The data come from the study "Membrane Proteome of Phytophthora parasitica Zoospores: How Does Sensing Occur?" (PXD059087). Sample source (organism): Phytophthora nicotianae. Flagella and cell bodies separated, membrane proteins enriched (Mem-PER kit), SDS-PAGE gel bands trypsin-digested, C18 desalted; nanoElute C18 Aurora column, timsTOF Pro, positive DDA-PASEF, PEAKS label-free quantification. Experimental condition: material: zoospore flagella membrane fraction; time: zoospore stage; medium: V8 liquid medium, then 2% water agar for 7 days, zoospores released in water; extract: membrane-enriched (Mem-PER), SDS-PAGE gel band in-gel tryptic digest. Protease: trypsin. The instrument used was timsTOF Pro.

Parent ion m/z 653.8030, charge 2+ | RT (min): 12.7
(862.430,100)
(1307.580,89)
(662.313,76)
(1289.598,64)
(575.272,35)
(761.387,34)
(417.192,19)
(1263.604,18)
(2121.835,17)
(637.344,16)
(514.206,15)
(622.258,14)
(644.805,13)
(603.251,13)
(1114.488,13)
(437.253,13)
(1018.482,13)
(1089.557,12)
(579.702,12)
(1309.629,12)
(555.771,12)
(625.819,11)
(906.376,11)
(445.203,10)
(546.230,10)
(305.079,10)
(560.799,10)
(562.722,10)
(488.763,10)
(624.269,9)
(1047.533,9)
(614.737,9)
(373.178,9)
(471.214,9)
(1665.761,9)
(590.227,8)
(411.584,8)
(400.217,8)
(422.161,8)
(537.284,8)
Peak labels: y8 at 862.430, y6 at 662.313, y5 at 575.272, y7 at 761.387, parent-H2O^2+ at 644.805, b12-H2O at 1114.488, y11 at 1089.557, b6 at 546.230
Top hit: GC(cam)GGITVSPTSDR
Assignment confidence: strong, 90%
Alternatives: none close
Mods: carbamidomethylation on C2
Elemental formula: C51H87N17O21S
Theoretical neutral mass: 1305.5983 Da
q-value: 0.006
Observed mass: 1305.591 Da
Order not shown by the fragments: G1-C2, G3-I5, P9-R13